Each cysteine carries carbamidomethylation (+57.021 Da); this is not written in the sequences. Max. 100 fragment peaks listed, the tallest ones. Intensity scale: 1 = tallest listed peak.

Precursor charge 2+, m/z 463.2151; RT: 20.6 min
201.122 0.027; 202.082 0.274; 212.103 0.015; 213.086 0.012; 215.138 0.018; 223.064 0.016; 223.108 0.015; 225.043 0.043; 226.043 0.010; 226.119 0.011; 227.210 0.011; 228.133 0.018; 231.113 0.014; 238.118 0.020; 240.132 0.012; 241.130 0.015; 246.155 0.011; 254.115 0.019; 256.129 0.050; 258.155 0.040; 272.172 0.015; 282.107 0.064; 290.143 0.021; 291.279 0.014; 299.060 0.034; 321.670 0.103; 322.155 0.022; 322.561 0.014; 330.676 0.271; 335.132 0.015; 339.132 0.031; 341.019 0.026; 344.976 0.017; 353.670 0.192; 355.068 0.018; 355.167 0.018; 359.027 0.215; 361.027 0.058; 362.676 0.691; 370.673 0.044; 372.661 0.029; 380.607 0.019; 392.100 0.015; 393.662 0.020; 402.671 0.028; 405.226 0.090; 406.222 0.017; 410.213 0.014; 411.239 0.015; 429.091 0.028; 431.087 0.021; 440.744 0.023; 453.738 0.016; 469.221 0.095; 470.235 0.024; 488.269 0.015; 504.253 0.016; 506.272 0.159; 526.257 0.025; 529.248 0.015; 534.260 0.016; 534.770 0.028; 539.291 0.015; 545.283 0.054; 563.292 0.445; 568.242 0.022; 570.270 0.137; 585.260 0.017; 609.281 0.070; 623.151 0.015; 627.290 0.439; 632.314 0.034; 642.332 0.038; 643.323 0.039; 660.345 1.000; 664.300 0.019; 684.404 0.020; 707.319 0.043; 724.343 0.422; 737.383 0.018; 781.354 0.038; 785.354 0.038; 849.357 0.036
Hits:
1) SNPGTFM[+15.9949]R (near certain)
Mods: oxidation on M7 | Chemical formula: C38H60N12O13S | Calculated mass: 924.4124 Da | Matched intensity: 73% | Backbone bonds with an ion: 5 of 7 | Protein match: A-kinase anchor protein 8 (AKAP8, O43823) | Position in protein: 199-206 | Stretches of unproven order: S1-N2, M7-R8
Matched peaks: y2 = 322.155 | y3 = 469.221 | y4 = 570.270 | y5 = 627.290 | y6 = 724.343 | y6++ = 362.676 | b2 = 202.082 | y2-CH4SO = 258.155 | y3-CH4SO = 405.226 | y4-CH4SO = 506.272 | y5-CH4SO = 563.292 | y5-H2O = 609.281 | y6-CH4SO = 660.345 | y6-NH3 = 707.319 | y6-CH4SO++ = 330.676 | y6-H2O++ = 353.670 | b3-NH3 = 282.107 | b4-NH3 = 339.132 | internal PGT-H2O = 238.118 | internal PGT = 256.129

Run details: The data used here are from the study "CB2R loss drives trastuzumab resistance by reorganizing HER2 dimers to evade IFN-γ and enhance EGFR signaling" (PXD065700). The sample analysed here came from Homo sapiens. Conditions of this sample: strain: HEK293T; material: cells; genotype: wild type. Proteins were proteolysed with trypsin. Precursors were fragmented using HCD; instrument: Q Exactive.